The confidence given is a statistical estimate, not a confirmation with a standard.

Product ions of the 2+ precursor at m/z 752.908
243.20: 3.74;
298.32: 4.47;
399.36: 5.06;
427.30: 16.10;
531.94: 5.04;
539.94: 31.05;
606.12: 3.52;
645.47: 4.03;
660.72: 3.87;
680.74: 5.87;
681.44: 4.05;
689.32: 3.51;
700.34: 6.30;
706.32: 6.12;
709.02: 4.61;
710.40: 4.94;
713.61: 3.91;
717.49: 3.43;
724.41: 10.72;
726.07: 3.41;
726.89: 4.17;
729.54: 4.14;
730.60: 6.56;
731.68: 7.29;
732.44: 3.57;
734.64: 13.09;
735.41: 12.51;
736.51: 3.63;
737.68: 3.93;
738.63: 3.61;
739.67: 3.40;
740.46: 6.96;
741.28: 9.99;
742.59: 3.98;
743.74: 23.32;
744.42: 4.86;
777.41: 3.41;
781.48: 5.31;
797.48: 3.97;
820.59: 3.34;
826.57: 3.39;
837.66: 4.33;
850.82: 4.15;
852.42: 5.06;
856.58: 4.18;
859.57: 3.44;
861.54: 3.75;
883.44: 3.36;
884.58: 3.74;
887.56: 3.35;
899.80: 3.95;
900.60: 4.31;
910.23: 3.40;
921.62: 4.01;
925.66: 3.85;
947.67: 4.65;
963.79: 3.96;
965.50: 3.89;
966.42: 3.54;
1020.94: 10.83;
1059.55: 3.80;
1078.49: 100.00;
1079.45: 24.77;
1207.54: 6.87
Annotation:
mz,ion
298.32,b(3)
399.36,a(4)
427.30,b(4)
539.94,y(10)++
706.32,b(7)-H2O
710.40,y(6)
724.41,b(7)
743.74,precursor-H2O++
777.41,b(8)-H2O
781.48,y(7)
852.42,y(8)
965.50,b(10)
1078.49,y(10)
1079.45,y(10) iso1
1207.54,y(11)
Putative peptide: LALEPEAAAVYVMK
Confidence in the match: confident, 99%
Runners-up: n/a
Molecular formula: C69H113N15O20S
Calculated monoisotopic mass: 1503.8007 Da
Share of listed intensity explained: 52%
Backbone bonds with an ion: 6 of 13
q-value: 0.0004
Protein match: Heat shock 70 kDa protein 12B (CGI_10002387, K1Q4A5)
Protein positions: 247-260
Species: Magallana gigas
Neutral mass: 1503.801 Da

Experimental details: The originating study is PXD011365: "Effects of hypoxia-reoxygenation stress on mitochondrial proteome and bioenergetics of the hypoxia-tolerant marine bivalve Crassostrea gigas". Species: Magallana gigas. Enzyme used for proteolysis: trypsin. Low-resolution MS/MS; allow 0.5 m/z on fragment masses.